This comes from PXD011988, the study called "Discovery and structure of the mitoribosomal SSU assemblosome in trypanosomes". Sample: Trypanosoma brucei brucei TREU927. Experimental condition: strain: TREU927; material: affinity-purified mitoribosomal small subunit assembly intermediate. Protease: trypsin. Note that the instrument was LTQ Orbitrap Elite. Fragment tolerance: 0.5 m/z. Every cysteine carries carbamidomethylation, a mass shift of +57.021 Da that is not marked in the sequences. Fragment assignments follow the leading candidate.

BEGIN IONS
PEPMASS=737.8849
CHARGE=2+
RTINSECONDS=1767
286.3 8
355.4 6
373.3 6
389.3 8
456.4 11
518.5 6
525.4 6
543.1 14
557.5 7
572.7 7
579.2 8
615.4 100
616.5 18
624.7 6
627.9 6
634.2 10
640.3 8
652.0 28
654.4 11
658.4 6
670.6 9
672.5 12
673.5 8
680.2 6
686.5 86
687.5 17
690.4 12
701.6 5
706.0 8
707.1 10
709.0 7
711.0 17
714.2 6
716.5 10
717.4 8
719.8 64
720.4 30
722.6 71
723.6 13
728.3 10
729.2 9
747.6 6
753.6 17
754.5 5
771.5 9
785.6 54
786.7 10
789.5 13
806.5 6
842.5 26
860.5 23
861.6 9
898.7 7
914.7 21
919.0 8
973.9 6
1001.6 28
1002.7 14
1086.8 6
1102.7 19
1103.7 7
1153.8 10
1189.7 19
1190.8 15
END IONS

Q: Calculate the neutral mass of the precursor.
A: 1473.755 Da, which is the difference m/z − 1.00728 multiplied by 2.

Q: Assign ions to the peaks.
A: 389.3 y3 +LEK, 518.5 y4 +E, 615.4 y5 +P, 686.5 y6 +A, 785.6 y7 +V, 914.7 y8 +E, 1001.6 y9 +S, 1102.7 y10 +T, 1189.7 y11 +S, 652.0 y12++ +L, 286.3 b3 +TAL, 373.3 b4 +S, 690.4 b7 +TSE, 789.5 b8 +V, 860.5 b9 +A, 1086.8 b11 +PE, 355.4 b4-H2O, 456.4 b5-H2O, 672.5 b7-H2O, 771.5 b8-H2O, 842.5 b9-H2O, 616.5 y5 M+1, 786.7 y7 M+1, 861.6 b9 M+1, 1002.7 y9 M+1, 1103.7 y10 M+1, 1190.8 y11 M+1

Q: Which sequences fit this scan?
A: TALSTSEVAPELEK (99%)

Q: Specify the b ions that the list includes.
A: b3, b4, b7, b8, b9 and b11.

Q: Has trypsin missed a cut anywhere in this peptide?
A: It has none.